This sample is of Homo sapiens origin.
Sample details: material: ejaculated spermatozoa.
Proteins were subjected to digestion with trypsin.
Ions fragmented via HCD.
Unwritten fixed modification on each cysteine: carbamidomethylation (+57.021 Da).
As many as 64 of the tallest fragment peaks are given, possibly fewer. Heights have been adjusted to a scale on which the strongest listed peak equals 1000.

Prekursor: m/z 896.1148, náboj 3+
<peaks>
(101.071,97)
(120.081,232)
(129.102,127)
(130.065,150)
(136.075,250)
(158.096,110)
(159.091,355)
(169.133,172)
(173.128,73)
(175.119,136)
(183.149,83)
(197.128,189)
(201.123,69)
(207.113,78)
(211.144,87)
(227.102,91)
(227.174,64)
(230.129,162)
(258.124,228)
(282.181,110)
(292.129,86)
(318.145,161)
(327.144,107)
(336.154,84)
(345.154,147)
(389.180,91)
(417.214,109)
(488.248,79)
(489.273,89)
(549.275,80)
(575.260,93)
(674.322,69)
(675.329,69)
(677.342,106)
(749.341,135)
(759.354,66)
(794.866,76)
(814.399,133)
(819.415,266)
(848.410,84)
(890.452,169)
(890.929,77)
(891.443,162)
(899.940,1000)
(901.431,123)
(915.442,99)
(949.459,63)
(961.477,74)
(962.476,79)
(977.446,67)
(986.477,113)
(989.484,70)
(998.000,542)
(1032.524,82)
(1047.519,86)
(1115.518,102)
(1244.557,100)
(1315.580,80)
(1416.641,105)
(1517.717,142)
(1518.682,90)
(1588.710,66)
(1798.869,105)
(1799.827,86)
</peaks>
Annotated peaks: imm(Q) 101.071 | imm(F) 120.081 | imm(W) 159.091 | int VP-28 169.133 | int TV-28 173.128 | y1 175.119 | int PL-28 183.149 | int VP 197.128 | int TV 201.123 | int PL 211.144 | a2 230.129 | b2 258.124 | int PLA 282.181 | int SFT-18 318.145 | b3-18 327.144 | int SFT 336.154 | b3 345.154 | y4 549.275 | b5-18 575.260 | b6-18 674.322 | y5 677.342 | y13^2+ 759.354 | y14^2+ 794.866 | y6 814.399 | precursor-17^3+ 890.452 | y16-18^2+ 890.929 | y16-17^2+ 891.443 | y16^2+ 899.940 | y7 915.442 | y17^2+ 949.459 | y8 986.477 | y18-17^2+ 989.484 | y18^2+ 998.000 | y19^2+ 1047.519 | y9 1115.518 | y10 1244.557 | y11 1315.580 | y12 1416.641 | y13 1517.717 | y14 1588.710 | y16 1798.869
Call: WASFTVPVPLATTAEEATHQLCTR
Probability correct: 99%
Could also be: none
Modified residues: only the fixed ones
Theoretical neutral mass: 2685.3221 Da
Intensity explained: 71%